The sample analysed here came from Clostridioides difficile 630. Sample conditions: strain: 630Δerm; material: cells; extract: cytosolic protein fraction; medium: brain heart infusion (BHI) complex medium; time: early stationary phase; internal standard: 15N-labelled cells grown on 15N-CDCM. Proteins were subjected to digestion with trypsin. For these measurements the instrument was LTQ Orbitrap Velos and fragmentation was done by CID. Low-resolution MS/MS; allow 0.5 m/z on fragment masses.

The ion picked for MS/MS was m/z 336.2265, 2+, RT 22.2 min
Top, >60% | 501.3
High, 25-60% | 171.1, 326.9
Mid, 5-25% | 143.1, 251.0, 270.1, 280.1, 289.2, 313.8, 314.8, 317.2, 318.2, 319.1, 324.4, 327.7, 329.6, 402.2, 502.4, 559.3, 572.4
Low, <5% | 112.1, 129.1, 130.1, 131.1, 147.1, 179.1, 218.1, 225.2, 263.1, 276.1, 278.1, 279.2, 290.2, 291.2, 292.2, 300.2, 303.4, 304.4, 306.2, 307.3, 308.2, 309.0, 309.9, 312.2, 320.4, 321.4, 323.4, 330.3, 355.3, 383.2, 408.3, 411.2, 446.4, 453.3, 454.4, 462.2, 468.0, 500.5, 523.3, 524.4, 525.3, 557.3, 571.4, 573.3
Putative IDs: {"VAVLAAK": "near certain, 99%"}
Modifications: none | Elemental formula: C31H58N8O8 | Monoisotopic mass: 670.4378 Da | Matched intensity: 58% | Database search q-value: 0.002 | Protein: Methionine synthase (CD630_35960, Q181J6) | Residues: 157-163 | Precursor neutral mass: 670.438 Da | Residues whose order the peaks leave open: none
Assigned peaks: 147.1 is y1, 218.1 is y2, 289.2 is y3, 402.2 is y4, 501.3 is y5, 572.4 is y6, 171.1 is b2, 270.1 is b3, 383.2 is b4, 525.3 is b6, 129.1 is y1-H2O, 143.1 is a2, 326.9 is precursor-H2O++, 502.4 is y5 iso1, 573.3 is y6 iso1